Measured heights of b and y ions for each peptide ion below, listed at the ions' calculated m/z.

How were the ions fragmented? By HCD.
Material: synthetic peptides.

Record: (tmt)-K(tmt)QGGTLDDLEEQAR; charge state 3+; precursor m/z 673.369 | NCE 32
1431.671 30 (y(13))
1303.612 50 (y(12))
1246.591 30 (y(11))
1189.570 30 (y(10))
1088.522 50 (y(9))
975.438 120 (y(8))
922.494 140 (b(13)++)
886.975 120 (b(12)++)
860.411 260 (y(7))
822.946 330 (b(11)++)
758.425 480 (b(10)++)
745.384 390 (y(6))
693.903 280 (b(9)++)
637.361 1000 (b(8)++)
632.300 80 (y(5))
587.428 40 (b(1))
579.848 570 (b(7)++)
522.334 140 (b(6)++)
503.257 180 (y(4))
465.792 180 (b(5)++)
415.268 80 (b(4)++)
386.758 70 (b(3)++)
374.215 170 (y(3))
358.247 90 (b(2)++)
294.218 80 (b(1)++)
246.156 30 (y(2))
175.119 200 (y(1))

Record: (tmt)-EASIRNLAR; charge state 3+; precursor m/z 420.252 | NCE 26
430.250 310 (b(2))
415.254 120 (y(7)++)
393.737 310 (b(5)++)
371.738 70 (y(6)++)
359.240 160 (y(3))
359.213 100 (b(1))
315.196 40 (y(5)++)
246.156 220 (y(2))
180.124 10 (y(3)++)
175.119 1000 (y(1))

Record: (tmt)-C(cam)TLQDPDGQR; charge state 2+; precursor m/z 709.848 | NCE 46
847.418 140 (b(5))
732.391 140 (b(4))
604.333 150 (b(3))
572.279 620 (y(5))
491.249 310 (b(2))
475.226 40 (y(4))
390.201 320 (b(1))
360.199 1000 (y(3))
303.178 40 (y(2))
175.119 620 (y(1))

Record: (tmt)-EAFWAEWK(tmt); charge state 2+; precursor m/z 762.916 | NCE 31
1166.620 420 (y(7))
1149.557 160 (b(7))
1095.583 400 (y(6))
963.477 750 (b(6))
948.514 590 (y(5))
834.435 490 (b(5))
762.435 810 (y(4))
691.398 470 (y(3))
577.318 1000 (b(3))
562.355 900 (y(2))
430.250 750 (b(2))
376.276 690 (y(1))
359.213 790 (b(1))

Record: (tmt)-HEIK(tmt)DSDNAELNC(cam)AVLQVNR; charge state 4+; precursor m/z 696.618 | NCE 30
1186.636 32 (y(10))
1134.588 11 (b(16)++)
1081.641 11 (b(5))
1078.046 75 (b(15)++)
1073.552 161 (y(9))
1028.512 215 (b(14)++)
992.994 75 (b(13)++)
959.509 204 (y(8))
912.978 355 (b(12)++)
855.957 398 (b(11)++)
799.415 1000 (b(10)++)
734.893 258 (b(9)++)
728.441 538 (y(6))
699.375 140 (b(8)++)
686.010 43 (b(14)+++)
662.331 333 (b(13)+++)
642.353 140 (b(7)++)
629.373 807 (y(5))
608.988 172 (b(12)+++)
584.840 21 (b(6)++)
570.974 118 (b(11)+++)
541.324 86 (b(5)++)
537.280 11 (y(9)++)
533.279 333 (b(10)+++)
516.289 376 (y(4))
496.272 21 (b(2))
490.265 194 (b(9)+++)
483.810 32 (b(4)++)
480.258 32 (y(8)++)
466.586 129 (b(8)+++)
428.571 11 (b(7)+++)
388.230 183 (y(3))
367.229 21 (b(1))
364.724 11 (y(6)++)
315.190 65 (y(5)++)
289.162 97 (y(2))
258.648 11 (y(4)++)
175.119 54 (y(1))

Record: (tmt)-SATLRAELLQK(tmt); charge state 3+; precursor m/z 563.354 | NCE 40
958.552 50 (b(7))
930.582 160 (y(6))
859.545 100 (y(5))
758.472 300 (b(5))
686.430 90 (y(10)++)
656.893 160 (b(10)++)
650.911 50 (y(9)++)
617.418 630 (y(3))
602.371 300 (b(4))
600.387 70 (y(8)++)
592.864 150 (b(9)++)
543.845 60 (y(7)++)
536.322 170 (b(8)++)
504.334 1000 (y(2))
489.287 630 (b(3))
479.780 430 (b(7)++)
415.258 60 (b(6)++)
388.239 240 (b(2))
379.740 340 (b(5)++)
376.276 880 (y(1))
317.202 210 (b(1))
309.213 20 (y(3)++)
252.671 50 (y(2)++)

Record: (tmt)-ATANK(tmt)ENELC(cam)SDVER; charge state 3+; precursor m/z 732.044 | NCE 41
1250.532 60 (y(10))
1121.489 130 (y(9))
1010.507 180 (b(14)++)
1007.446 50 (y(8))
947.462 100 (y(14)++)
945.985 30 (b(13)++)
896.938 300 (y(13)++)
896.451 630 (b(12)++)
878.404 240 (y(7))
804.398 40 (y(11)++)
795.422 40 (b(10)++)
765.320 160 (y(6))
715.406 280 (b(9)++)
658.864 590 (b(8)++)
605.289 110 (y(5))
594.343 250 (b(7)++)
587.335 100 (b(4))
537.321 210 (b(6)++)
518.257 40 (y(4))
473.292 120 (b(3))
472.800 100 (b(5)++)
403.230 650 (y(3))
402.255 180 (b(2))
301.207 260 (b(1))
175.119 1000 (y(1))